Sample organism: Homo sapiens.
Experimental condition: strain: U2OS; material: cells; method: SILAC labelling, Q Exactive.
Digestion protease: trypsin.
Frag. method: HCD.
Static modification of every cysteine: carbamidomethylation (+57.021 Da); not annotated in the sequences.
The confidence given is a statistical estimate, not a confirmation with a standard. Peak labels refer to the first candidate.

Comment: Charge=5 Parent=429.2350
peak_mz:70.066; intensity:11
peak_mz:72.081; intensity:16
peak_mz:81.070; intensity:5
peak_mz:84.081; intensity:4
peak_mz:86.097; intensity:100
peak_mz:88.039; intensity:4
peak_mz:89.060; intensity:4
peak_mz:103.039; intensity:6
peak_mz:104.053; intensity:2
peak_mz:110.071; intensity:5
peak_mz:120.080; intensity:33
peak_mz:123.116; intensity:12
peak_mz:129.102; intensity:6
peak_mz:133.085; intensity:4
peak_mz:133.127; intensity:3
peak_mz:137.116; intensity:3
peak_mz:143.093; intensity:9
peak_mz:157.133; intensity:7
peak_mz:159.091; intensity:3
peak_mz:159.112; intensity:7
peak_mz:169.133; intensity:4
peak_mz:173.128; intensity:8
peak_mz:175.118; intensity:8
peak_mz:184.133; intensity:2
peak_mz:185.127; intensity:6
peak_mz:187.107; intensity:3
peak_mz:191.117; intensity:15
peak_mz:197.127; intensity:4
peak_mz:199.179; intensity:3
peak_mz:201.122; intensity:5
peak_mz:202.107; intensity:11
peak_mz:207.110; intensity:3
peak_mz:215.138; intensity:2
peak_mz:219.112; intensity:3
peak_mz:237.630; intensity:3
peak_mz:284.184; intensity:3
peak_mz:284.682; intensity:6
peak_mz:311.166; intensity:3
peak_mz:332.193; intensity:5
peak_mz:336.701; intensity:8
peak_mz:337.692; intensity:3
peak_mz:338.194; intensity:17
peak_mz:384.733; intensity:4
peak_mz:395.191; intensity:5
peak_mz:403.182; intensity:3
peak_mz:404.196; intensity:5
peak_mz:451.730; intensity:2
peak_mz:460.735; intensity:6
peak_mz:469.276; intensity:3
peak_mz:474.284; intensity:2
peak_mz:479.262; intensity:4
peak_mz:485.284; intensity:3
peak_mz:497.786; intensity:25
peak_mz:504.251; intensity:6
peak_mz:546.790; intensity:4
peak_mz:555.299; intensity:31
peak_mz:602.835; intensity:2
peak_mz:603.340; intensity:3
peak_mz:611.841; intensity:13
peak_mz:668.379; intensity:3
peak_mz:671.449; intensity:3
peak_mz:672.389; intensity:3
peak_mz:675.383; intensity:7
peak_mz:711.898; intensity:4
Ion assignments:
ion	m/z
y1 +R	175.12
y3 +WL	474.28
y7(2+)	469.28
y8(2+) +G	497.79
y8(3+)	332.19
y9(2+) +D	555.30
y10(2+) +L	611.84
y11(2+) +L	668.38
y12(2+) +S	711.90
b2 +AF	219.11
b8(2+)	404.20
b9(2+) +L	460.74
y9-17(2+)	546.79
y10-18(2+)	602.84
b8-18(2+)	395.19
b9-18(2+)	451.73
a2	191.12
internal VS-28	159.11
internal SL-28	173.13
internal VS	187.11
internal SL	201.12
internal GHHA	403.18
Imm-V	72.08
Imm-L/I	86.10
Imm-D	88.04
Imm-H	110.07
Imm-F	120.08
Imm-W	159.09
y10-18(2+) isotope	603.34
Assignment: AFGHHAVSLLDGGLRHWLR - almost certain
Elemental formula: C98H148N32O23
Error: -0.4 ppm
Intensity explained: 64%
Cleavages seen: 9 of 18
Source protein: 3-mercaptopyruvate sulfurtransferase (MPST, P25325)
Protein's organism: Homo sapiens
Residues whose order the peaks leave open: A1-F2, G3-V7, G13-H16, W17-L18